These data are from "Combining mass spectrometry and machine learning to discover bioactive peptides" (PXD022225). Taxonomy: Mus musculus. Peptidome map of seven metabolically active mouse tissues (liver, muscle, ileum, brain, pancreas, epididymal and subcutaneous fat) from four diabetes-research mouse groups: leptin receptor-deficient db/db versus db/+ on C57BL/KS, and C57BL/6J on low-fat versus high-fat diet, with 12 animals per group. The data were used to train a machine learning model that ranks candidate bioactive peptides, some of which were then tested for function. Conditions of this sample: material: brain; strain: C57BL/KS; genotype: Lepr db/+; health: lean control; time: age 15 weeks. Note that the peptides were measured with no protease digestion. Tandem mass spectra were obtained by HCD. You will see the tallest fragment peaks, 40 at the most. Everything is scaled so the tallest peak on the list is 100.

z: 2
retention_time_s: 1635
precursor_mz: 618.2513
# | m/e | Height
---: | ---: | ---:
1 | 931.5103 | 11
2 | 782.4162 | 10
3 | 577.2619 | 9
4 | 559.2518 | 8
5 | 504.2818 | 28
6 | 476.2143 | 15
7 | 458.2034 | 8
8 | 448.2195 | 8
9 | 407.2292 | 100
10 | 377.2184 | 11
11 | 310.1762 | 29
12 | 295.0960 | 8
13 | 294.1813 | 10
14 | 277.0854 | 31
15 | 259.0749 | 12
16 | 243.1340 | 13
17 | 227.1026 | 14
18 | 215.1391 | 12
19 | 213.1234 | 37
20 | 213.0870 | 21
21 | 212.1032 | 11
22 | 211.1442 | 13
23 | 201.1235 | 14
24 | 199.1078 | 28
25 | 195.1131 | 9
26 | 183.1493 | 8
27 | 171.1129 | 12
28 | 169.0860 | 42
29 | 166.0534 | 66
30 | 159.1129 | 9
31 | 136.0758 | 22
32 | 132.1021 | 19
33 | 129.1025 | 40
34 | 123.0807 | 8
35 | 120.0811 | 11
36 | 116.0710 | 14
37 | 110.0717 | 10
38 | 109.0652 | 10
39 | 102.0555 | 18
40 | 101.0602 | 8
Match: TPNYTYSNEM[Oxidation], very high
Mods: oxidation on M10
Calculated mass: 1234.4812 Da
Precursor mass error: +5.5 ppm
Bonds covered: 5 of 9
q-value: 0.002
Source protein: Secretory carrier-associated membrane protein 5 (Scamp5, Q9JKD3)
Taxon: Mus musculus
Measured neutral mass: 1234.488 Da
Residues the ladder does not order: T1-P2, N3-Y4, Y6-N8
Annotated peaks:
166.0534 y_1
295.0960 y_2
199.1078 b_2
476.2143 b_4
577.2619 b_5
277.0854 y_2-H2O
458.2034 b_4-H2O
559.2518 b_5-H2O
171.1129 a_2
448.2195 a_4
102.0555 imm(E)
136.0758 imm(Y)